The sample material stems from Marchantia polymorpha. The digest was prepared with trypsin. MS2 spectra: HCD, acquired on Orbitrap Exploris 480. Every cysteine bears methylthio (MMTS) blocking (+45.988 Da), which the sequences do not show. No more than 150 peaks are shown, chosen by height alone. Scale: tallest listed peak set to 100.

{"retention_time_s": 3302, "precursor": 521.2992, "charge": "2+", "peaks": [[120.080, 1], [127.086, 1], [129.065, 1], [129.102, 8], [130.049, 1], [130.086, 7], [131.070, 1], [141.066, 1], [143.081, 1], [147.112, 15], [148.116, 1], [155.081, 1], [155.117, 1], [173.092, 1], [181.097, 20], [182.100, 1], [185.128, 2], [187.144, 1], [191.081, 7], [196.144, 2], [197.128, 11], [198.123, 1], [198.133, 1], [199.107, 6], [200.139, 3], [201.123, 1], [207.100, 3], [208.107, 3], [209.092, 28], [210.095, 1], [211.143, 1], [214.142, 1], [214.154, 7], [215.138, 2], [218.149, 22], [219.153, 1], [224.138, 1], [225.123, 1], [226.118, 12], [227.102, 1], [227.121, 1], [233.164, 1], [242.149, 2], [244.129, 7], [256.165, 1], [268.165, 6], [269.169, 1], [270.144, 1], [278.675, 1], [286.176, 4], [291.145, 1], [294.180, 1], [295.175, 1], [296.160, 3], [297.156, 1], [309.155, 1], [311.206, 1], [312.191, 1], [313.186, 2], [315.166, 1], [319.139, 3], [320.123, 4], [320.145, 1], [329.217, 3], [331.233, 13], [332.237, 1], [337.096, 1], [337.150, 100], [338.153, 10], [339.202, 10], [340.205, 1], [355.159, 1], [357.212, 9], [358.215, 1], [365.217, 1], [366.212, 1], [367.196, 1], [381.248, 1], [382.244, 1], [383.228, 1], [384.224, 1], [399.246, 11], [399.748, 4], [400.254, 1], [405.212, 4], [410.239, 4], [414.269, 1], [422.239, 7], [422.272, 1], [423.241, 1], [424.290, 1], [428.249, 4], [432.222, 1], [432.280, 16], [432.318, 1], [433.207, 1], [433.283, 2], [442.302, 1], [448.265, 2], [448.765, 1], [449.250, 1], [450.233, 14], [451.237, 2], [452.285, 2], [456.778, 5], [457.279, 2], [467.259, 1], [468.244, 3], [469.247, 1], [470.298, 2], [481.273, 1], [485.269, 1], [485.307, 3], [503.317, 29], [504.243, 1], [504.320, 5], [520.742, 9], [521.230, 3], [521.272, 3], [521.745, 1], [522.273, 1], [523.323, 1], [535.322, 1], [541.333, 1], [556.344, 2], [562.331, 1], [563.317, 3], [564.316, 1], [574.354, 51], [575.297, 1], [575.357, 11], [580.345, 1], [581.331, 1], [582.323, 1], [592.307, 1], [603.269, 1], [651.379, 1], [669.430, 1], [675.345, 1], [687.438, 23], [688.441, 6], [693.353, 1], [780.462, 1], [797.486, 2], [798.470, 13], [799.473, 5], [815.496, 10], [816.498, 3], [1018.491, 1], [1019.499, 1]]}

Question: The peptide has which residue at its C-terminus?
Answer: Lysine, i.e. K.

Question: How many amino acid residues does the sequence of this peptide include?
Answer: Residue count: 10.

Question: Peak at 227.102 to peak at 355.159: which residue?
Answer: Here the gap is 128.057, a match for glutamine (Q) with its residue mass of 128.059.

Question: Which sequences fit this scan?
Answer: EPQLAATLAK
Reliability: near certain, 99%
Other contenders: nothing close

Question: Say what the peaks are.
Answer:
337.150,b(3)-H2O
574.354,y(6)
503.317,y(5)
209.092,b(2)-H2O
687.438,y(7)
218.149,y(2)
432.280,y(4)
147.112,y(1)
450.233,b(4)-H2O
798.470,y(8)-NH3
331.233,y(3)
226.118,internal-PQ
197.128,internal-TL-H2O
399.246,y(8)-H2O(2+)
575.357,y(6) iso1
338.153,b(3)-H2O iso1
339.202,internal-PQL
815.496,y(8)
357.212,internal-LAAT
129.102,y(1)-H2O
244.129,internal-AAT
214.154,internal-QL-CO
130.086,y(1)-NH3
688.441,y(7) iso1
268.165,internal-ATL-H2O
199.107,a(2)
799.473,y(8)-NH3 iso1
456.778,y(9)(2+)
504.320,y(5) iso1
399.748,y(8)-H2O(2+) iso1
286.176,internal-ATL
410.239,internal-PQLA
200.139,y(2)-H2O
816.498,y(8) iso1
468.244,b(4)
485.307,y(5)-H2O
556.344,y(6)-H2O
433.283,y(4) iso1
313.186,internal-QLA
451.237,b(4)-H2O iso1
242.149,internal-QL
448.265,y(9)-NH3(2+)
797.486,y(8)-H2O
215.138,internal-TL
457.279,y(9)(2+) iso1
185.128,internal-LA
198.123,internal-PQ-CO
219.153,y(2) iso1
187.144,internal-TL-CO
355.159,b(3)
173.092,internal-AT
210.095,b(2)-H2O iso1
332.237,y(3) iso1
227.102,b(2)
143.081,internal-AA
256.165,internal-LAA
278.675,y(6)-H2O(2+)
358.215,internal-LAAT iso1
384.224,internal-QLAA
340.205,internal-PQL iso1
201.123,y(2)-NH3
227.121,internal-PQ iso1
669.430,y(7)-H2O
693.353,b(7)-H2O
592.307,b(6)-H2O
582.323,internal-PQLAAT
448.765,y(9)-NH3(2+) iso1
155.081,internal-AT-H2O
148.116,y(1) iso1
198.133,internal-TL-H2O iso1
414.269,y(4)-H2O
269.169,internal-ATL-H2O iso1
469.247,b(4) iso1
481.273,internal-PQLAA

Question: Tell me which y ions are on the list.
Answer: y1, y2, y3, y4, y5, y6, y7, y8 and y9.

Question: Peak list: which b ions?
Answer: b2, b3 and b4.